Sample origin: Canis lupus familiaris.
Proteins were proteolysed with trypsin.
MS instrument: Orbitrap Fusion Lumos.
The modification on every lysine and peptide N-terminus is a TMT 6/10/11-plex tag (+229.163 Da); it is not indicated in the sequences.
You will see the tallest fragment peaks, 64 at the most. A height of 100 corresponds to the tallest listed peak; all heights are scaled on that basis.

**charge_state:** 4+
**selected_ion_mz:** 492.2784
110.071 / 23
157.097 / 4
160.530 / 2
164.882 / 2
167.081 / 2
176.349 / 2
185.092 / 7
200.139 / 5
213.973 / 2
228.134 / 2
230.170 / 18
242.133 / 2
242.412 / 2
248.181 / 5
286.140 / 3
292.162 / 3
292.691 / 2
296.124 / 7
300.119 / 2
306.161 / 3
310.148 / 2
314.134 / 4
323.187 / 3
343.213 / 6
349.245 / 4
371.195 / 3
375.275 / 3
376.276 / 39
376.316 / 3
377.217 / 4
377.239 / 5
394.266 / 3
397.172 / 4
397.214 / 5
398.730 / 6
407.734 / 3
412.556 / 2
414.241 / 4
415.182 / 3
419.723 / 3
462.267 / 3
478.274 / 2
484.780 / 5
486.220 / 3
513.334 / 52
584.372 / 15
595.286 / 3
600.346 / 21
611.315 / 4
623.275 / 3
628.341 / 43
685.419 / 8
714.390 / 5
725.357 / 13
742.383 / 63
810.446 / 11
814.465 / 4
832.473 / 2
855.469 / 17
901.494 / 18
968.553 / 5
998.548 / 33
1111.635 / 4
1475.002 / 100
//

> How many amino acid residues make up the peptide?
It contains 13 residues.

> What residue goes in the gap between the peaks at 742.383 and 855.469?
The spacing comes out at 113.086. That corresponds to leucine or isoleucine (L/I), residue mass 113.084.

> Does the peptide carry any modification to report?
No modification to report.

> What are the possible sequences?
FNHNLLPSETAHK (99%)

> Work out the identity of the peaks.
110.07 immonium H
157.10 internal PS-CO
167.08 internal PS-H2O
185.09 internal PS
200.14 internal NL-CO
228.13 internal NL
230.17 whole tag
292.69 y3²⁺
296.12 internal PSE-H2O
306.16 b3-NH3²⁺
310.15 internal TAH
314.13 internal PSE
343.21 y4²⁺
349.25 a1
376.28 y1
377.24 b1
398.73 y5-H2O²⁺
407.73 y5²⁺
415.18 internal PSET
419.72 b5-NH3²⁺
478.27 internal HNLL
484.78 b6²⁺
486.22 internal PSETA
513.33 y2
584.37 y3
600.35 a3
611.32 b3-NH3
623.28 internal PSETAH
628.34 b3
685.42 y4
714.39 a4
725.36 b4-NH3
742.38 b4
814.47 y5
855.47 b5
901.49 y6
968.55 b6
998.55 y7
1111.64 y8

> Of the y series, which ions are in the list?
y1, y2, y3, y4, y5, y6, y7 and y8.

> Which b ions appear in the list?
b1, b3, b4, b5 and b6.

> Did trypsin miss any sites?
Count: 0.